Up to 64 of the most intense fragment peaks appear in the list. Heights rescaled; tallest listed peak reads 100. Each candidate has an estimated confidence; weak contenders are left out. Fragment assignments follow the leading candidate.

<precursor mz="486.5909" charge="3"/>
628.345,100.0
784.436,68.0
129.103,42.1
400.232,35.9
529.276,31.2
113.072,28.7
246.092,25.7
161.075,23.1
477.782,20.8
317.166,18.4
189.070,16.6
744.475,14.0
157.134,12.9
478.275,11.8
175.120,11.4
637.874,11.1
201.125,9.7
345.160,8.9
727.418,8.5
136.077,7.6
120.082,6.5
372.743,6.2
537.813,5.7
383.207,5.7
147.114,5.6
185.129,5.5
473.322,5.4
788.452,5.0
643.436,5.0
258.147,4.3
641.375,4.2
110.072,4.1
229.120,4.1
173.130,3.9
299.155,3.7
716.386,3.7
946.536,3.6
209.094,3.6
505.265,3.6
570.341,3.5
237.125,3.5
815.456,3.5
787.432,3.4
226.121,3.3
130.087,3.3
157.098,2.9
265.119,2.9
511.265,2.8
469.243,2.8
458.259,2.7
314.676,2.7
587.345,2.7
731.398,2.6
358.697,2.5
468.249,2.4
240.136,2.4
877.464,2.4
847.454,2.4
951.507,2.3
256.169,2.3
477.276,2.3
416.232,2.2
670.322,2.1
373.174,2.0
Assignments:
ion	m/z
y1	147.11
y5	570.34
y6	641.38
y7	788.45
y8	951.51
b5	670.32
y1-H2O	129.10
y1-NH3	130.09
b2-NH3	226.12
b2-H2O++	113.07
immonium H	110.07
immonium F	120.08
immonium Y	136.08
Proposed peptide: NKYTYFASHAKK - 90%
Modifications: none
Chemical formula: C68H100N18O18
Calculated mass: 1456.7463 Da
Precursor error: +3.1 ppm
Bond coverage: 5 of 11
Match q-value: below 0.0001
From protein: Ferritin- like diiron domain protein (DEACI_0923, A0A8S0WWG6)
Stretches of unproven order: N1-T4, S8-K11
Looks chimeric with: GMGVVEPQR [z=2] - y1 175.12, b2 189.07, b3 246.09, b4 345.16, y3 400.23, y4 529.28, y5 628.35, y6 727.42, y7 784.44

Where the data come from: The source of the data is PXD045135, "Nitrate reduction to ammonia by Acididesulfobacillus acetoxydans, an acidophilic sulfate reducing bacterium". The sample was sourced from Acididesulfobacillus acetoxydans. Enzyme: trypsin. Note that the data were acquired on Orbitrap Exploris 480 with HCD fragmentation.